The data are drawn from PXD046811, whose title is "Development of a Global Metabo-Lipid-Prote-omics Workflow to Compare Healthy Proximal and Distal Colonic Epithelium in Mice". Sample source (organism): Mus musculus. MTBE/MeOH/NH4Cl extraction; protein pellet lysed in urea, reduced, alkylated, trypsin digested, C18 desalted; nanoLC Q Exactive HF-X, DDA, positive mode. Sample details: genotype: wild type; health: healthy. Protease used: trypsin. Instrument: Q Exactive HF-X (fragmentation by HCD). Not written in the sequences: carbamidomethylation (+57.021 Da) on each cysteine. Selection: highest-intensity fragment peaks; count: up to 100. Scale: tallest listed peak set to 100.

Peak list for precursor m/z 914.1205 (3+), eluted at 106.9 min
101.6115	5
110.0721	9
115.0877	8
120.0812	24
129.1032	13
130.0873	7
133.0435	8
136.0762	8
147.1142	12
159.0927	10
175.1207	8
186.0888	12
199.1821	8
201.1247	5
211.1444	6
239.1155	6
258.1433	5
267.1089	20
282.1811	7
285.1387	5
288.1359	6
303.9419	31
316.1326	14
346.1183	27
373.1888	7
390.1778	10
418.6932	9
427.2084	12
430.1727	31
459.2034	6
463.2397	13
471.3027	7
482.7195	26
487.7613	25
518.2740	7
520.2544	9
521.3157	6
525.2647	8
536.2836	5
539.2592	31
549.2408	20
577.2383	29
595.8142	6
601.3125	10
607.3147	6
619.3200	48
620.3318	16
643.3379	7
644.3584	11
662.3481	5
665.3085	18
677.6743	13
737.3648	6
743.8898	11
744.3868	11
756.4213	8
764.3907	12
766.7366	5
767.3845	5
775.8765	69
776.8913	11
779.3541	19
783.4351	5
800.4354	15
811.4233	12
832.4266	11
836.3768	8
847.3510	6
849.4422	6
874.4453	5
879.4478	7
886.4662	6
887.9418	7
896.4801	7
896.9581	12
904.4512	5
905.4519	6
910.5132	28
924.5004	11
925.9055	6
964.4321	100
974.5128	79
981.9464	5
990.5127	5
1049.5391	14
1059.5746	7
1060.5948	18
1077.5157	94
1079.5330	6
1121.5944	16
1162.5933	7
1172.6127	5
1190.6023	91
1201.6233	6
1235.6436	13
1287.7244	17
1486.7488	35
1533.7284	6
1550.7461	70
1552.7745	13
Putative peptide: HEPVGVCGQIIPW[+31.9898]NFPLVM[+15.9949]QGWK [0.85]
Modified residues: dioxidation on W13 and oxidation on M19; Molecular formula: C126H186N32O33S2; Precursor mass error: +3.5 ppm; Backbone bonds with an ion: 15 of 22; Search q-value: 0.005; Order taken from the database: H1-E2, P3-G5, P12-W13, P16-L17, Q20-W22
Ions assigned: 147.1142 is y1; 518.2740 is y4; 665.3085 is y5; 764.3907 is y6; 974.5128 is y8; 487.7613 is y8^2+; 1121.5944 is y9; 1235.6436 is y10; 1550.7461 is y12; 775.8765 is y12^2+; 832.4266 is y13^2+; 267.1089 is b2; 520.2544 is b5; 619.3200 is b6; 779.3541 is b7; 390.1778 is b7^2+; 836.3768 is b8; 418.6932 is b8^2+; 964.4321 is b9; 482.7195 is b9^2+; 1077.5157 is b10; 539.2592 is b10^2+; 1190.6023 is b11; 595.8142 is b11^2+; 129.1032 is y1-H2O; 130.0873 is y1-NH3; 373.1888 is y3-NH3; 910.5132 is y8-CH4SO; 1486.7488 is y12-CH4SO; 1533.7284 is y12-NH3; 601.3125 is b6-H2O; 239.1155 is a2; 186.0888 is int. GQ; 211.1444 is int. IP; 288.1359 is int. PW[+31.9898]-CO; 316.1326 is int. PW[+31.9898]; 346.1183 is int. CGQ; 430.1727 is int. PW[+31.9898]N; 459.2034 is int. CGQI; 577.2383 is int. PW[+31.9898]NF; 110.0721 is Imm-H; 120.0812 is Imm-F; 133.0435 is Imm-C(cam); 159.0927 is Imm-W